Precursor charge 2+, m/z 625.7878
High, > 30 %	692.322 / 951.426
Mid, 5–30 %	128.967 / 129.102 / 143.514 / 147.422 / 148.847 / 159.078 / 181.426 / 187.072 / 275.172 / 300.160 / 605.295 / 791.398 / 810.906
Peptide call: GEIC[Carbamidomethyl]VSAGSDQK
ID confidence: confident, 99%
Molecular formula: C49H83N15O21S
Calculated mass: 1249.5609 Da
Precursor mass error: +0.1 ppm
Bonds covered: 6 of 11
Taxon: Trichoplusia ni
Observed mass: 1249.561 Da
Marked peaks:
129.102 y1-H2O
159.078 a2
187.072 b2
275.172 y2
300.160 b3
605.295 y6
692.322 y7
791.398 y8
951.426 y9

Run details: Species in the dataset: Spodoptera frugiperda and Trichoplusia ni. The digestion used trypsin. Fragment m/z values are singly charged equivalents where a charge could be assigned, and as recorded otherwise.